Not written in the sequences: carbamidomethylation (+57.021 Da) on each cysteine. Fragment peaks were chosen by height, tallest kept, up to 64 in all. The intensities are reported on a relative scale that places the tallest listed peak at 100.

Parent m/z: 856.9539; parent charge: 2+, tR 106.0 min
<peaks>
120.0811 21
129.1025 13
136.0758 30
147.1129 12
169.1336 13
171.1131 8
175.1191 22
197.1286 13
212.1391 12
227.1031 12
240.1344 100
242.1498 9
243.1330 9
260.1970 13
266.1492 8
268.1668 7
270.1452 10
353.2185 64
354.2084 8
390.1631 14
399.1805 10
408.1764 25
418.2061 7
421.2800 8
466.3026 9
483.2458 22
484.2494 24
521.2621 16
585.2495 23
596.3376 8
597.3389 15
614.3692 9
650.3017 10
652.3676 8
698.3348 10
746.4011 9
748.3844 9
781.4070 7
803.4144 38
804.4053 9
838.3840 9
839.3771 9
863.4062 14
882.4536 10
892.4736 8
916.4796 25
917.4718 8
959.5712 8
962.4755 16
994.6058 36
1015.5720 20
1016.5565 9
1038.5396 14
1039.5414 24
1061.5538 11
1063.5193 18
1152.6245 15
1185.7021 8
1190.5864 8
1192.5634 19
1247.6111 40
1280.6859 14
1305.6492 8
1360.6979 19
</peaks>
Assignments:
- 147.1129: y1
- 260.1970: y2
- 748.3844: y7
- 863.4062: y8
- 962.4755: y9
- 1061.5538: y10
- 1190.5864: y11
- 1247.6111: y12
- 1360.6979: y13
- 240.1344: b2
- 353.2185: b3
- 466.3026: b4
- 652.3676: b6
- 129.1025: y1-H2O
- 212.1391: a2
Sequence: [Delta:H(2)C(2)]-VNIIGEVVDQGSTDLK
Reliability: 85%
Not ruled out: none close
Modifications: an acetaldehyde adduct on the N-terminus
Mass error: -3.5 ppm
Cleavages seen: 10 of 15
Protein: Gamma-adducin (Add3, Q9QYB5)
Location: 192-207
Organism: Mus musculus
Residues the ladder does not order: V1-N2, Q10-D14

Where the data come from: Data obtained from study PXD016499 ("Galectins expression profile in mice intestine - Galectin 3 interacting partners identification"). Species sampled: Mus musculus. Experimental condition: strain: C57BL/6; material: jejunum enterocytes. enzyme=trypsin. The spectra were recorded with HCD fragmentation.